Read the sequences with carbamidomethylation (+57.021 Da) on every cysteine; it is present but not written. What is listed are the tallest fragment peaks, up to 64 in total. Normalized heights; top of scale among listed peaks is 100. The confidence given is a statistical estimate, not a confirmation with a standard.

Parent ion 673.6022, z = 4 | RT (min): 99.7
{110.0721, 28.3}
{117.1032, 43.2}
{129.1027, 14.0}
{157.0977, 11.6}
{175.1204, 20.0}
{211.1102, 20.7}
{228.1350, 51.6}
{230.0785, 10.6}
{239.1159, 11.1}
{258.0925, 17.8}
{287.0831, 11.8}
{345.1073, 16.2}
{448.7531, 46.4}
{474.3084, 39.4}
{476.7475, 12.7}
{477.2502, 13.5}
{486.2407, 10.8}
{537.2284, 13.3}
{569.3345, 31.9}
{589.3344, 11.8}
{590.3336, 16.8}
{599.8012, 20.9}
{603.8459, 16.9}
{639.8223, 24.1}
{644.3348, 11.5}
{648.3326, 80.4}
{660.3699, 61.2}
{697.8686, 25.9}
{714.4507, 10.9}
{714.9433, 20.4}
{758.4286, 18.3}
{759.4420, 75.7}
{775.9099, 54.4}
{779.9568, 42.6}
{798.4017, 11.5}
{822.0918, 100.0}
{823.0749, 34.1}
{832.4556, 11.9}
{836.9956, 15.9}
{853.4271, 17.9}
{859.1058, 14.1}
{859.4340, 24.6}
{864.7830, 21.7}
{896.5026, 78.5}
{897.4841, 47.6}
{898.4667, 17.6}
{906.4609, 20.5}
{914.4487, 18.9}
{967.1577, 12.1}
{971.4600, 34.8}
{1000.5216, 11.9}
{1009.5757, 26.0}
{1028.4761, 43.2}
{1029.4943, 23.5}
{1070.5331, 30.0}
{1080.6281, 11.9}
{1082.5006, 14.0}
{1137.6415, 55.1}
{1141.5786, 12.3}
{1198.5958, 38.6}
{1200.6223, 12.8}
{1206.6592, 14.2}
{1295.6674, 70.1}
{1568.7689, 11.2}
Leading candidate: VQAERPD[-18.0106]TM[+15.9949]LGVVCGALHVADVSLR - 0.55; or VQAERPDT[-18.0106]M[+15.9949]LGVVCGALHVADVSLR - 0.20; or VQAE[-18.0106]RPDTM[+15.9949]LGVVCGALHVADVSLR - 0.10
From protein: Acetyl-CoA carboxylase 1 (ACACA, Q13085)
Residues: 621-645
Taxon: Homo sapiens
Measured neutral mass: 2690.380 Da
Assigned peaks for the leading candidate: 175.1204 [y1]; 474.3084 [y4]; 589.3344 [y5]; 660.3699 [y6]; 759.4420 [y7]; 896.5026 [y8]; 448.7531 [y8^2+]; 1009.5757 [y9]; 1080.6281 [y10]; 1137.6415 [y11]; 569.3345 [y11^2+]; 798.4017 [y22^3+]; 822.0918 [y23^3+]; 864.7830 [y24^3+]; 228.1350 [b2]; 1295.6674 [b12]; 648.3326 [b12^2+]; 697.8686 [b13^2+]; 898.4667 [y17-17^2+]; 211.1102 [b2-17]; 639.8223 [b12-17^2+]; 129.1027 [GV-28 internal]; 157.0977 [GV internal]; 110.0721 [imm. H]

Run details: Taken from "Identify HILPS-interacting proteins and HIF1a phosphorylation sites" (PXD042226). Derived from Homo sapiens. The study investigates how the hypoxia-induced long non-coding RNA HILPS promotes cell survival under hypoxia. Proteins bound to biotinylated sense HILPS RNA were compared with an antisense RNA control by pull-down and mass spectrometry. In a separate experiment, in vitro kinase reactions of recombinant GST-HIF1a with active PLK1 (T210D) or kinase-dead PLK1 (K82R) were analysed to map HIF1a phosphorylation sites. Protein digestion was performed with trypsin. The mass spectrometer used was Q Exactive, with HCD as the fragmentation method.